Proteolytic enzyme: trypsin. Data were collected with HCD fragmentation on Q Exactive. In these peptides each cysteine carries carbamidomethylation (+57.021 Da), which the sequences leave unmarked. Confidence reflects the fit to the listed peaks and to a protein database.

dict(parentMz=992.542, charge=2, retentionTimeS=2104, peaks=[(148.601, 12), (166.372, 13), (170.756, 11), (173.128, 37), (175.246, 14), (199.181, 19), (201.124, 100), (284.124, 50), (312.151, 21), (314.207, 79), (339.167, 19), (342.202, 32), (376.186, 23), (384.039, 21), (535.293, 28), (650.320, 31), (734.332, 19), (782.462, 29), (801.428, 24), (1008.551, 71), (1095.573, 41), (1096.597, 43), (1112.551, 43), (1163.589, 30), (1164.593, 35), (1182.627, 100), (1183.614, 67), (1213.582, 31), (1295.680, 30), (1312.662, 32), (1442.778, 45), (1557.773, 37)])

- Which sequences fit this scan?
  TVLIDFISSPEVNFFKK, probability 99%

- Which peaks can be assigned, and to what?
  a2: 173.128
b2: 201.124
b3: 314.207
internal-LID: 342.202
internal-IDF: 376.186
y6: 782.462
y8: 1008.551
y9: 1095.573
y10-H2O: 1164.593
y10: 1182.627
y11: 1295.680
y12: 1442.778
y13: 1557.773